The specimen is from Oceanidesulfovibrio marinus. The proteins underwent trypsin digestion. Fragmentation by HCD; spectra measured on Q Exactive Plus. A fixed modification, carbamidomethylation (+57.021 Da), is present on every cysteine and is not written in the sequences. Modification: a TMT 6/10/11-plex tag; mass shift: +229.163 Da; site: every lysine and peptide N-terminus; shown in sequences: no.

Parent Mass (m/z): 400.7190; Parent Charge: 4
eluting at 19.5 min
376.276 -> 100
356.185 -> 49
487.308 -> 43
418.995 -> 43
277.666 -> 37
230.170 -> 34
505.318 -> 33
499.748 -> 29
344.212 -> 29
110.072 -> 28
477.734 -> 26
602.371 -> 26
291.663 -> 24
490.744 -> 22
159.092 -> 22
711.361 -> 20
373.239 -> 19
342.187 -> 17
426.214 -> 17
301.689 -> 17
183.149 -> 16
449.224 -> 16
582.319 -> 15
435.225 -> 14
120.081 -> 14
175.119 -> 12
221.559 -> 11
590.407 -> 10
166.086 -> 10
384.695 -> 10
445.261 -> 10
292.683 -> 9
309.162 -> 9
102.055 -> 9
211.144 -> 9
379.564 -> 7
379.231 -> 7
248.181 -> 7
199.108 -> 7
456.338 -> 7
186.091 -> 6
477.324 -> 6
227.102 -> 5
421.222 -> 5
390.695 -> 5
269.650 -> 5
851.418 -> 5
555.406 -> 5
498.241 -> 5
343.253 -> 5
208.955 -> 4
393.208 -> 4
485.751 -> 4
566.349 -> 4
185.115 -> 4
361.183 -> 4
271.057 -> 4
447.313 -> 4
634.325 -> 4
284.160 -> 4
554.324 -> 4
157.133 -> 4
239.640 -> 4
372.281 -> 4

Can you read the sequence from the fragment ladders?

The 4+ precursor at m/z 400.7190 corresponds to a neutral mass of 1598.847 Da.

y ladder, starting at 19.018 for water plus a proton, read from the C-terminus:
y1 376.276: +357.258 = K(+229.16)
y2 505.318: +129.042 = E
y3 602.371: +97.053 = P
Last y ion to whole peptide (MH+): 997.48 = a gap that this step does not resolve

b series, N-terminal end first, starting from the mass of a proton (1.007):
b1 344.212: +343.205 = N with the terminal +229.16
b2 445.261: +101.049 = T
b3 582.319: +137.058 = H
b4 711.361: +129.042 = E

Between the cleavages of b 711.361 and y 602.371, by the precursor mass: 287.13 = possibly M + R, or T + W

That gives NTHE[287.13]PEK; these steps do not settle the rest.

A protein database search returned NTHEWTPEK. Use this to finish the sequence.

Gap 287.13 -> WT (287.127)
Peptide mass: 1598.846 Da (calculated).

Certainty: 0.99
Identified fragments:
- y1, 376.276
- y2, 505.318
- y3, 602.371
- y3^2, 301.689
- b1, 344.212
- b2, 445.261
- b3, 582.319
- b3^2, 291.663
- b4, 711.361
- b4^2, 356.185
- b5^2, 449.224
- b6^2, 499.748
- y2-H2O, 487.308
- y3-H2O^2, 292.683
- b6-H2O^2, 490.744
- a3, 554.324
- int(TP), 199.108
- int(PE), 227.102
- imm. E, 102.055
- imm. H, 110.072
- imm. W, 159.092
- intact tag, 230.170